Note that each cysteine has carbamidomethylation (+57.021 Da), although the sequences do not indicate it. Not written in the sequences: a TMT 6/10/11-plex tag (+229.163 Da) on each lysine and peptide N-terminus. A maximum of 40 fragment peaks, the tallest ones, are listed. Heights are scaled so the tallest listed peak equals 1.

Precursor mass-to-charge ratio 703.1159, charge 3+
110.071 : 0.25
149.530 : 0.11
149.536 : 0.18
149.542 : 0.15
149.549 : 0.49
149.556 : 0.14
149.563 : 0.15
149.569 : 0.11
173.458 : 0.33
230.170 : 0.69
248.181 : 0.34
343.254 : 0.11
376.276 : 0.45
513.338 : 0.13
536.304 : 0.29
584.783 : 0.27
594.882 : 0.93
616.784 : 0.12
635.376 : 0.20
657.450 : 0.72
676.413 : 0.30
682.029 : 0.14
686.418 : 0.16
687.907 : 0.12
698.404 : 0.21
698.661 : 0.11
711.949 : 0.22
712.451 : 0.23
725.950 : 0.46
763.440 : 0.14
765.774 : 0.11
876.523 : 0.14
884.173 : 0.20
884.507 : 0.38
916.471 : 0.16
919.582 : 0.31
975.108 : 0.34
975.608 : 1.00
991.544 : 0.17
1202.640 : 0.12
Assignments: y1+ +K = 376.276, y4+ +PAL = 657.450, y6+ +YV = 919.582, b4++ = 594.882, b5++ +Y = 676.413, b6++ +V = 725.950, cleaved tag = 230.170
Suggested sequence: KKEDYVPALK
Probability correct: 90%
Alternative assignments: none found
Formula: C87[13C]16H171N17[15N]4O24 | Theoretical neutral mass: 2106.3224 Da | Bonds covered: 4 of 9 | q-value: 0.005 | Taxon: Homo sapiens | Neutral mass: 2106.326 Da

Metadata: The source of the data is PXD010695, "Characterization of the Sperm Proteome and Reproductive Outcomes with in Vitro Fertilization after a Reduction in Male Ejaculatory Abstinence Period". The sample was sourced from Homo sapiens. Sample details: material: sperm from semen; clinical group: normal. The digest was prepared with trypsin. Spectra were recorded on Orbitrap Fusion using HCD fragmentation.